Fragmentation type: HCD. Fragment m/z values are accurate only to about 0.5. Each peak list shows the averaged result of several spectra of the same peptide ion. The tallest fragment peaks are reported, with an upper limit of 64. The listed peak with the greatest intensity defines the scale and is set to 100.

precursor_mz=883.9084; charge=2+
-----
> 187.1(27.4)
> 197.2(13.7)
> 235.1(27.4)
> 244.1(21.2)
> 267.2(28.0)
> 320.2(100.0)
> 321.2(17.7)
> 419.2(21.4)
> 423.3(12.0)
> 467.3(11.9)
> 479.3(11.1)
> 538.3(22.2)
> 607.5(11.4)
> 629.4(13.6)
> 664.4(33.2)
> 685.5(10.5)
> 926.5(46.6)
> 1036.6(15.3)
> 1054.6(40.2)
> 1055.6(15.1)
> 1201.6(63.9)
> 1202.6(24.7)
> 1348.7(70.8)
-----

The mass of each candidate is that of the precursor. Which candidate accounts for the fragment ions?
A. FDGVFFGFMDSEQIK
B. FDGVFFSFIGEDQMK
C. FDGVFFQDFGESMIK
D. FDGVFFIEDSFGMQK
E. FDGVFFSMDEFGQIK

The answer is FDGVFFQDFGESMIK, option C.

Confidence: 0.99
What each peak is: 235.1 = a2+; 320.2 = b3+; 419.2 = b4+; 538.3 = a5+; 607.5 = y5+; 664.4 = y6+; 685.5 = a6+; 926.5 = y8+; 1036.6 = y9-H2O+; 1054.6 = y9+; 1055.6 = y9+ M+1; 1201.6 = y10+; 1202.6 = y10+ M+1; 1348.7 = y11+